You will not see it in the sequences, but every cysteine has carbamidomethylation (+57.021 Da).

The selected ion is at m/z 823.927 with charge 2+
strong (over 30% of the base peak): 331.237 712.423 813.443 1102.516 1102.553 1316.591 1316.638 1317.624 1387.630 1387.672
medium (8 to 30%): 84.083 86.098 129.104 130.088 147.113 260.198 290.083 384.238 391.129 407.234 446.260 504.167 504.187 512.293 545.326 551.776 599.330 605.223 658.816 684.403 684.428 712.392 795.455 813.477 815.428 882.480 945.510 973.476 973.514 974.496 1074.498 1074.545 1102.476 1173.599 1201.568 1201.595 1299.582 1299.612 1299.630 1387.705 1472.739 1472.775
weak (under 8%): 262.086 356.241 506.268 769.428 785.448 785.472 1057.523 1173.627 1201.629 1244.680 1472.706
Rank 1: RQVQSLTCEVDALK (0.99)
Chemical formula: C68H119N21O24S; Theoretical neutral mass: 1645.8458 Da; Explained intensity: 58%; Backbone bonds with an ion: 11 of 13; From protein: Vimentin (VIM, P08670); Protein's organism: Homo sapiens
Peak labels:
147.113	y1+ +K
260.198	y2+ +L
331.237	y3+ +A
446.260	y4+ +D
545.326	y5+ +V
384.238	b3+ +RQV
512.293	b4+ +Q
599.330	b5+ +S
712.423	b6+ +L
813.443	b7+ +T
407.234	b7++
973.476	b8+ +C
1102.516	b9+ +E
551.776	b9++
1201.595	b10+ +V
1316.638	b11+ +D
658.816	b11++
1387.672	b12+ +A
129.104	y1-H2O+
130.088	y1-NH3+
1472.739	y13-H2O+
795.455	b7-H2O+
1299.612	b11-NH3+
356.241	a3+
1074.545	a9+
815.428	p-NH3++
262.086	int. TC
290.083	int. CE
391.129	int. TCE
86.098	immonium L/I

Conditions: The sample was sourced from Homo sapiens. Protein cleavage by trypsin. Spectrometer: TripleTOF 5600.